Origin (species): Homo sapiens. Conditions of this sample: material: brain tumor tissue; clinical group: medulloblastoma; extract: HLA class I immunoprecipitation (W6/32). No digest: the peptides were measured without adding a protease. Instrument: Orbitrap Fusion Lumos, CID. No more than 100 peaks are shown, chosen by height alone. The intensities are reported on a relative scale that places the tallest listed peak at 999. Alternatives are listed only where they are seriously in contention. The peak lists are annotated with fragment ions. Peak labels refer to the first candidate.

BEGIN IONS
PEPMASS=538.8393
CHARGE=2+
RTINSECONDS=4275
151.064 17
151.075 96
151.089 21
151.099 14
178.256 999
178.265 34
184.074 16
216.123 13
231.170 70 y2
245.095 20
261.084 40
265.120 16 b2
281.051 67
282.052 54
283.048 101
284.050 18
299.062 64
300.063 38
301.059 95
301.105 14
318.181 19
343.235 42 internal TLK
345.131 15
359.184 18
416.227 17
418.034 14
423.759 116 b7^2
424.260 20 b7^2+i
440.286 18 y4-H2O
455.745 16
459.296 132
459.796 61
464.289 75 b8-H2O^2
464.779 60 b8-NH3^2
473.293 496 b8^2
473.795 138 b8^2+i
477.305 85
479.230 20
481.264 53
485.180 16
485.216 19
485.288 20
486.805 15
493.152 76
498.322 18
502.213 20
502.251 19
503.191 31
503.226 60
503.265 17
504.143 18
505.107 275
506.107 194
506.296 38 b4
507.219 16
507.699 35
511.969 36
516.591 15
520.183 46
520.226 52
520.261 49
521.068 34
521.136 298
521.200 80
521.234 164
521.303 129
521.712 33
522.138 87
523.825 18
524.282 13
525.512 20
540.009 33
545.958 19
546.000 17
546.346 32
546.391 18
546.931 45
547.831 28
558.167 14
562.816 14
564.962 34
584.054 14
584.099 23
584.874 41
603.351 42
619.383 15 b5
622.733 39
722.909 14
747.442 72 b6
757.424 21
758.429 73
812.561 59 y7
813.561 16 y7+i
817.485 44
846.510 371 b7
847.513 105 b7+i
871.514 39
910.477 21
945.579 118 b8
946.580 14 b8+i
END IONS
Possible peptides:
- YTLKLQVVL	99%
Modifications: none
Explained intensity: 28%
Source protein: Structural maintenance of chromosomes flexible hinge domain-containing protein 1 (SMCHD1, A6NHR9)
Precursor neutral mass: 1075.664 Da